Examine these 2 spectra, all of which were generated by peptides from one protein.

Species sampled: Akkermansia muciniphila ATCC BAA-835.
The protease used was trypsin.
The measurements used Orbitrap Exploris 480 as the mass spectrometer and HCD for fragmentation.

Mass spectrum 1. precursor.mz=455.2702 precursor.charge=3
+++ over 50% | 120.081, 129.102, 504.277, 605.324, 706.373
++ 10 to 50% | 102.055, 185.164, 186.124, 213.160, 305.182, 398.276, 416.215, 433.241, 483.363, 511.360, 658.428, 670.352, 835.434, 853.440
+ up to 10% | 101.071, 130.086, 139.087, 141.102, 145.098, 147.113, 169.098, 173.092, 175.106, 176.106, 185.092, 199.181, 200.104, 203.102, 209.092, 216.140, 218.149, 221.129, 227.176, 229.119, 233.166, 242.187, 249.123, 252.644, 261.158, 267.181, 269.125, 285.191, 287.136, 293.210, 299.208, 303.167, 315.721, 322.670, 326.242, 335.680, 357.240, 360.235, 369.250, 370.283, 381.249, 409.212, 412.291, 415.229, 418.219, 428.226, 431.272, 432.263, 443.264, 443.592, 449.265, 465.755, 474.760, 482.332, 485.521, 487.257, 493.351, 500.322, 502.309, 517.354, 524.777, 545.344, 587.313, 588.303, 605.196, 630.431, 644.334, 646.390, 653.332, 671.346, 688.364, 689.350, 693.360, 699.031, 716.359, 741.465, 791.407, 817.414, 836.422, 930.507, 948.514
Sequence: GKVLIFTTAQSAK, 99%
What each peak is:
120.081,imm F
605.324,y6
129.102,y1-H2O
504.277,y5
706.373,y7
511.360,b5
398.276,b4
186.124,b2
433.241,y4
305.182,y3
835.434,y8-H2O
213.160,internal-VL
658.428,b6
483.363,a5
416.215,y4-NH3
185.164,internal-VL-CO
853.440,y8
415.229,y4-H2O
147.113,y1
449.265,precursor-H2O(3+)
370.283,a4
418.219,y8-H2O(2+)
474.760,y9-H2O(2+)
285.191,b3
130.086,y1-NH3
199.181,internal-LI-CO
267.181,b3-H2O
948.514,y9-H2O
326.242,internal-VLI
630.431,a6
836.422,y8-NH3
218.149,y2
688.364,y7-H2O
200.104,internal-AQ
587.313,y6-H2O
249.123,internal-FT
173.092,internal-TA
221.129,internal-FT-CO
101.071,imm Q
741.465,b7-H2O
227.176,internal-LI
145.098,internal-TA-CO
185.092,internal-TT-H2O
303.167,y6(2+)
233.166,internal-IF-CO
287.136,internal-AQS
689.350,y7-NH3
381.249,b4-NH3
588.303,y6-NH3
493.351,b5-H2O
269.125,internal-AQS-H2O
203.102,internal-TT
261.158,internal-IF
252.644,y5(2+)
169.098,b2-NH3
175.106,internal-TT-CO

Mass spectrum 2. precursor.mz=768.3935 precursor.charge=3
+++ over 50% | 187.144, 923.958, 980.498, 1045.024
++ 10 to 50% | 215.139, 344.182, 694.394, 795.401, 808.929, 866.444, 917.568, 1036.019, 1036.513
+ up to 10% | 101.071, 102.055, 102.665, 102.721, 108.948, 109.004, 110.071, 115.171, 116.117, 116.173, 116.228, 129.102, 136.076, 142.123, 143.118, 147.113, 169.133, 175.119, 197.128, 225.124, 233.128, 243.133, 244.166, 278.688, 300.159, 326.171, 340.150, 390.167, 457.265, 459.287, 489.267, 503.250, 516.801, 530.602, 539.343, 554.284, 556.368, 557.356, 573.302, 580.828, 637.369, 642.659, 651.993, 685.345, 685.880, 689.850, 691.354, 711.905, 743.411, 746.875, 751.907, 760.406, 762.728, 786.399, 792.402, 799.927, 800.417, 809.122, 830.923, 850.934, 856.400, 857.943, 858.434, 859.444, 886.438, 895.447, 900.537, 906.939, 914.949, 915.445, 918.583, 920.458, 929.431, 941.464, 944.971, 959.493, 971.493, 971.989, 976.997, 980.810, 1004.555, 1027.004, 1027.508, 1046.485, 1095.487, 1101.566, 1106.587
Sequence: TLELDDNDNLQDTFIPKRR, 99%
What each peak is:
187.144,a2
1045.024,y17(2+)
923.958,y15(2+)
980.498,y16(2+)
215.139,b2
1036.513,y17-NH3(2+)
866.444,y14(2+)
694.394,y11(2+)
808.929,y13(2+)
1036.019,y17-H2O(2+)
344.182,b3
917.568,y7
915.445,y15-NH3(2+)
459.287,y7(2+)
175.119,y1
751.907,y12(2+)
971.989,y16-NH3(2+)
243.133,internal-LE
101.071,imm Q
539.343,y4-NH3
197.128,b2-H2O
556.368,y4
1101.566,y18(2+)
637.369,y10(2+)
800.417,y13-NH3(2+)
102.055,imm E
971.493,y16-H2O(2+)
580.828,y9(2+)
516.801,y8(2+)
685.880,y11-NH3(2+)
278.688,y4(2+)
225.124,internal-LE-H2O
914.949,y15-H2O(2+)
326.171,b3-H2O
457.265,b4
799.927,y13-H2O(2+)
554.284,b5-H2O
900.537,y7-NH3

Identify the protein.
Prepilin-type N-terminal cleavage/methylation domain-containing protein (Amuc_0394, B2UNC1).

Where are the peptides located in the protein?
GKVLIFTTAQSAK (202-214), TLELDDNDNLQDTFIPKRR (215-233).

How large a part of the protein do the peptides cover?
32 of 252 residues (13%).